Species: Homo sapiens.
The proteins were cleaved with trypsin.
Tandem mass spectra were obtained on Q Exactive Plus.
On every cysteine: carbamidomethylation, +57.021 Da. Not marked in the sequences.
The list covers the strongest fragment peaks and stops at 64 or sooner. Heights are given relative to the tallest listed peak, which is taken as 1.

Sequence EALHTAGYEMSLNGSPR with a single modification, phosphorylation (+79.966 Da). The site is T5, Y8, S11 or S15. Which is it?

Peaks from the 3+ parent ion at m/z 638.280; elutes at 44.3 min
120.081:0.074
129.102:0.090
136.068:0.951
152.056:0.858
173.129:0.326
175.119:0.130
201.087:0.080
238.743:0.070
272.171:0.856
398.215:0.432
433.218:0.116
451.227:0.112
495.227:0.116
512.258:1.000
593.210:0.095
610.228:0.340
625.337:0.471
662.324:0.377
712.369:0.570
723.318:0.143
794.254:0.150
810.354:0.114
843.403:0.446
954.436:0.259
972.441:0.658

Site = S15; peptide = EALHTAGYEMSLNGS[+79.9663]PR. Putting the modification on S15 matches y5 at 610.228 and y6 at 723.318; putting it on S11 does not. With the modification on S15 there is a fit to y5 at 610.228, y6 at 723.318 and y7 at 810.354; with it on Y8 there is not. y5 at 610.228, y6 at 723.318 and y7 at 810.354 will fit S15 but will not fit T5.

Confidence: 99%
Peak labels: 175.12 is y1; 272.17 is y2; 610.23 is y5; 723.32 is y6; 810.35 is y7; 201.09 is b2; 451.23 is b4; 843.40 is b8; 972.44 is b9; 398.22 is y4-98; 512.26 is y5-98; 593.21 is y5-17; 625.34 is y6-98; 712.37 is y7-98; 433.22 is b4-18; 662.32 is b7-18; 954.44 is b9-18